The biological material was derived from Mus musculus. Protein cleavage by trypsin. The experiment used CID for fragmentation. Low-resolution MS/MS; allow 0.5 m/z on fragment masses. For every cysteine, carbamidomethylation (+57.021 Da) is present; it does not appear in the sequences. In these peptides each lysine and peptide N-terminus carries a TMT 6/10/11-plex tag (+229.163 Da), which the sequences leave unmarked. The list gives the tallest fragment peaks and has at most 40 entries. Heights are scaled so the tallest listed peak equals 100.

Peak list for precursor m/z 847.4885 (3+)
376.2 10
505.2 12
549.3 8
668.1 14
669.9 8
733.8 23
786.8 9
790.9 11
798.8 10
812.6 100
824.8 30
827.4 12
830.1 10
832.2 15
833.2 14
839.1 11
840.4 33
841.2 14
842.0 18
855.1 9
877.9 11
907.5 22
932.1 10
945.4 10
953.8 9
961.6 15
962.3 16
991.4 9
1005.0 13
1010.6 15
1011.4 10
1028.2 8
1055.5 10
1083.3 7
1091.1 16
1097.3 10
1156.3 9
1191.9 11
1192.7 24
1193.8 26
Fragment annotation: y1 +K = 376.2 | y6^2+ = 549.3 | y8^2+ +LQ = 669.9 | y10^2+ +EQ = 798.8 | y11^2+ +I = 855.1 | y13^2+ +TL = 962.3 | y14^2+ +W = 1055.5 | y15^2+ +A = 1091.1 | b6 = 945.4 | b15^2+ = 1083.3 | y9^2+ or y2 = 733.8
First choice: MAWTLIEQLQGGSYKK
Posterior probability: 99%
Modified residues: only the fixed ones
Theoretical neutral mass: 2539.4441 Da
Error: -0.2 ppm
Share of listed intensity explained: 20%
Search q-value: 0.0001
Protein: Gamma-aminobutyric acid type B receptor subunit 1 (Gabbr1, Q9WV18)
Organism: Mus musculus
Precursor neutral mass: 2539.444 Da